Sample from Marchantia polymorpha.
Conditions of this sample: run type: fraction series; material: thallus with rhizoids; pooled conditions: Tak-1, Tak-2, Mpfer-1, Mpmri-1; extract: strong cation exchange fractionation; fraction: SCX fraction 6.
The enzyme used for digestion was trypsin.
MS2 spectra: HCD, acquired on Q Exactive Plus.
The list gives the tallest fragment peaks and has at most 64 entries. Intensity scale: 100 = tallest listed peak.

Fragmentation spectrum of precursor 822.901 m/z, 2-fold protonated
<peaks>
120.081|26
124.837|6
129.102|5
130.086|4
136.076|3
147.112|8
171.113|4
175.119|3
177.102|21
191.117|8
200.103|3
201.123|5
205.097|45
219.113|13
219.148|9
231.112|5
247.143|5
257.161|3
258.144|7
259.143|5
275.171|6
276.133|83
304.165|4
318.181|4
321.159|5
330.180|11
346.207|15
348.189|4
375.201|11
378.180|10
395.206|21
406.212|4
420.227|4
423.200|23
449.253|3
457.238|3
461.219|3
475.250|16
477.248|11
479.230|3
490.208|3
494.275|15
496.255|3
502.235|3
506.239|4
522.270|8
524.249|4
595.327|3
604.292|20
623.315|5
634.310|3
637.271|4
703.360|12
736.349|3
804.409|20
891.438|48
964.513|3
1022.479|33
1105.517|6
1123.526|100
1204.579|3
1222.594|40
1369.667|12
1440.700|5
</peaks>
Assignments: 147.112 -> y1+ | 275.171 -> y2+ | 346.207 -> y3+ | 475.250 -> y4+ | 604.292 -> y5+ | 703.360 -> y6+ | 804.409 -> y7+ | 891.438 -> y8+ | 1022.479 -> y9+ | 1123.526 -> y10+ | 1222.594 -> y11+ | 1369.667 -> y12+ | 1440.700 -> y13+ | 205.097 -> b2+ | 276.133 -> b3+ | 423.200 -> b4+ | 522.270 -> b5+ | 623.315 -> b6+ | 129.102 -> y1-H2O+ | 130.086 -> y1-NH3+ | 257.161 -> y2-H2O+ | 258.144 -> y2-NH3+ | 457.238 -> y4-H2O+ | 1105.517 -> y10-H2O+ | 1204.579 -> y11-H2O+ | 736.349 -> b7-H2O+ | 177.102 -> a2+ | 395.206 -> a4+ | 494.275 -> a5+ | 191.117 -> internal FA-CO | 200.103 -> internal AQ | 201.123 -> internal VT | 219.113 -> internal FA | 219.148 -> internal FV-CO | 247.143 -> internal FV | 318.181 -> internal AFV | 330.180 -> internal FVT-H2O | 348.189 -> internal FVT | 479.230 -> internal FVTM | 120.081 -> immonium F
Candidate: GFAFVTMSTVEEAQK
ID confidence: confident
Alternatives: n/a
Chemical formula: C73H113N17O24S
Monoisotopic mass: 1643.7865 Da
Intensity explained: 86%
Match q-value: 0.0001
Protein: RRM domain-containing protein (Mp_3g24820, A0AAF6B4H0)
Organism: Marchantia polymorpha
Measured neutral mass: 1643.787 Da